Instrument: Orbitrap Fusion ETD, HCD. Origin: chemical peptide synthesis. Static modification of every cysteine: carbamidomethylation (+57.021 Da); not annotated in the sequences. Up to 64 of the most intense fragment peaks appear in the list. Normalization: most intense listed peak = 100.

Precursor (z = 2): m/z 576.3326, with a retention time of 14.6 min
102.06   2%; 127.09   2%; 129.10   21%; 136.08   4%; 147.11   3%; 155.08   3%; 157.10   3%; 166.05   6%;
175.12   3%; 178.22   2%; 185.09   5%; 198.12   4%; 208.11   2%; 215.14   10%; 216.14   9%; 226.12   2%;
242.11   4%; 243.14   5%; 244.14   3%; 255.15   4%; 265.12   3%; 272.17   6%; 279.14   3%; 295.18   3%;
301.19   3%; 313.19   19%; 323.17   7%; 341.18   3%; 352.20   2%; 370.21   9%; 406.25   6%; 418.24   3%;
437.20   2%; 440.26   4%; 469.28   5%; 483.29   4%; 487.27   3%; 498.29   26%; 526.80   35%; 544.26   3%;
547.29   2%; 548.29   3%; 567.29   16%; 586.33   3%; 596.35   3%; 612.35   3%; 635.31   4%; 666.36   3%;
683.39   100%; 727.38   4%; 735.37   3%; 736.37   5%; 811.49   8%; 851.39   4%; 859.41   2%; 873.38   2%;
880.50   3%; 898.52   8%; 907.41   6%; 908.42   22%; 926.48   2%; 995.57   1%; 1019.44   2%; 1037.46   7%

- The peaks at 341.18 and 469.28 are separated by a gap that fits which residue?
  Gap of 128.10 observed, consistent with residue mass 128.09 for lysine (K).

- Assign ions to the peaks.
  127.09 [internal-GP-CO] | 129.10 [a2] | 155.08 [internal-GP] | 157.10 [b2] | 175.12 [y1] | 185.09 [internal-PS] | 198.12 [internal-QP-CO] | 216.14 [internal-SK] | 226.12 [internal-QP] | 242.11 [internal-GPS] | 255.15 [y2-NH3] | 272.17 [y2] | 313.19 [a4] | 323.17 [b4-H2O] | 341.18 [b4] | 370.21 [internal-GPSK] | 406.25 [y7^2] | 469.28 [b5] | 487.27 [y4] | 498.29 [y9^2] | 526.80 [y10^2] | 586.33 [y5] | 666.36 [y6-NH3] | 683.39 [y6] | 811.49 [y7] | 880.50 [b9] | 898.52 [y8] | 995.57 [y9]

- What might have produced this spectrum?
  VGPSKPVSQPR [99%]

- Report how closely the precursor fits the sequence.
  That is an error of +4.2 ppm, since the calculated m/z is 576.3302.

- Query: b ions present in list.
  b2, b4, b5 and b9.

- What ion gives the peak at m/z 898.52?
  Assignment for m/z 898.52: y8, i.e. the last 8 residues (SKPVSQPR), charge 1+.